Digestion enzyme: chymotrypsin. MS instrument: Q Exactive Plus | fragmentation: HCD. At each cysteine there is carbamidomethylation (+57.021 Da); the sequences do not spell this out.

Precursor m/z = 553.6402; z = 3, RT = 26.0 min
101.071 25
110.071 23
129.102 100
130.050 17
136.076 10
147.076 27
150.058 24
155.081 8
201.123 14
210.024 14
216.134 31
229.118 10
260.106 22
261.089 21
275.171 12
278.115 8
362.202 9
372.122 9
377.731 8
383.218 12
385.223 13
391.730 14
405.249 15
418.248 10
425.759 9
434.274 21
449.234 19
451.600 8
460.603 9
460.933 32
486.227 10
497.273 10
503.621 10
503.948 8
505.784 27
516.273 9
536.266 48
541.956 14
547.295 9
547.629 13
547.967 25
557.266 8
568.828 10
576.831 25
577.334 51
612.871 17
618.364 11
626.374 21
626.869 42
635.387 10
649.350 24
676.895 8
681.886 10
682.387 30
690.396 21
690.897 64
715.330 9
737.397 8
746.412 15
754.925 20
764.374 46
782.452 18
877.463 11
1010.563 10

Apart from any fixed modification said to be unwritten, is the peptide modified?
None.

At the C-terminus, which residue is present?
Q = glutamine.

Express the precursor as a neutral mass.
By the relation M = (m/z − 1.00728) × 3, M is 1657.899 Da.

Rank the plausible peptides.
KTKAQGPAIDLSSSKQ
ID confidence: 99%

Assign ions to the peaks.
147.076 [y1], 275.171 [y2], 362.202 [y3], 449.234 [y4], 536.266 [y5], 649.350 [y6], 764.374 [y7], 877.463 [y8], 782.452 [b8], 391.730 [b8(2+)], 1010.563 [b10], 505.784 [b10(2+)], 130.050 [y1-NH3], 383.218 [b8-NH3(2+)], 497.273 [b10-NH3(2+)], 547.967 [precursor-NH3(3+)], 101.071 [immonium Q]